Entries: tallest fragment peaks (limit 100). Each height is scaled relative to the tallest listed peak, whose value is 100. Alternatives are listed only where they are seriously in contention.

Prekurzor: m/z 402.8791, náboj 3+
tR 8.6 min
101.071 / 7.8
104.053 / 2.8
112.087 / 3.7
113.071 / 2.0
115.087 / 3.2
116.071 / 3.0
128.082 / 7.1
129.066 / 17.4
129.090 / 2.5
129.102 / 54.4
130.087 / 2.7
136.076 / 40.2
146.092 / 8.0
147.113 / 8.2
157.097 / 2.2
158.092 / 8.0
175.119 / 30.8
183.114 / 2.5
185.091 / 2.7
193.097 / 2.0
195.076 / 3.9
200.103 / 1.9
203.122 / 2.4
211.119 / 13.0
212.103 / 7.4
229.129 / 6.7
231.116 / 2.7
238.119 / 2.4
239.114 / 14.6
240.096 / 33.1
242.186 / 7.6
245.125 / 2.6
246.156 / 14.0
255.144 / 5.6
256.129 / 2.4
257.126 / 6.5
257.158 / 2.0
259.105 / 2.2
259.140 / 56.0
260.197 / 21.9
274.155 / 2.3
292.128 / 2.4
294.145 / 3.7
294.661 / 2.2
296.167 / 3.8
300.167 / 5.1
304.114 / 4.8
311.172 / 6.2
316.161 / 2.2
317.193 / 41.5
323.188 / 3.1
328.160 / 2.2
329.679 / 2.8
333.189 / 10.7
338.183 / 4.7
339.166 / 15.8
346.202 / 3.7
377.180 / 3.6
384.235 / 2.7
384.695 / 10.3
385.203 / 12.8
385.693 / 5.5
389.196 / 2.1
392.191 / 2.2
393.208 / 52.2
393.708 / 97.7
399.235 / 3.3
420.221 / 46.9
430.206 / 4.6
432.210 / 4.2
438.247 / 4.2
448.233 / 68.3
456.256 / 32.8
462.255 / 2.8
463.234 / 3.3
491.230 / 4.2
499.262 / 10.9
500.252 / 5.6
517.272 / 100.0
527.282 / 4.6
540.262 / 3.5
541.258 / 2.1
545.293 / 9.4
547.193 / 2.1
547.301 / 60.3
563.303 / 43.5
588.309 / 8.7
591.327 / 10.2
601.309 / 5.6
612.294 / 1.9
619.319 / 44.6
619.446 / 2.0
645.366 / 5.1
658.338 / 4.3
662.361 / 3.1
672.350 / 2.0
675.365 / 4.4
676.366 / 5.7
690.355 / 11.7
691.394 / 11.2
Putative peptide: KAGAAGYAPSASR (prob. 0.98)
PTMs: none
Share of listed intensity explained: 38%
Source protein: Sel1 domain protein repeat-containing protein (Amuc_1976, B2UNS3)
Location: 269-281
Species: Akkermansia muciniphila
Measured neutral mass: 1205.615 Da
Assigned peaks:
* 517.272 = y5
* 259.140 = y5++
* 420.221 = y4
* 619.319 = b7
* 136.076 = Y immonium
* 456.256 = b6
* 175.119 = y1
* 385.203 = b9-H2O++
* 690.355 = b8
* 499.262 = y5-H2O
* 333.189 = y3
* 591.327 = a7
* 588.309 = y6
* 158.092 = y1-NH3
* 311.172 = b4-NH3
* 601.309 = b7-H2O
* 385.693 = b9-NH3++
* 438.247 = b6-H2O
* 112.087 = R-NH3 immonium
* 399.235 = b5
* 662.361 = a8
* 245.125 = y2-NH3
* 183.114 = b2-NH3
* 238.119 = internal APS-H2O
* 292.128 = internal AGY
* 256.129 = internal APS
* 316.161 = y3-NH3
* 294.661 = y6++
* 257.158 = b3
* 672.350 = b8-H2O
* 200.103 = internal AGA
Likely co-fragmented peptide: QQVMAAR (2+), giving y2 246.156, b2 257.126, y3 317.193, y4 448.233, y5 547.301, y6 675.365

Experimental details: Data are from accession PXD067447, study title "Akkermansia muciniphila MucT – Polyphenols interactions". Sample organism: Akkermansia muciniphila ATCC BAA-835. Conditions of this sample: strain: MucT (ATCC BAA-835); material: cells; medium: basal medium; treatment: vehicle control; time: 21 h. The digest was prepared with trypsin. The instrument was Orbitrap Exploris 480, and the fragmentation method was HCD.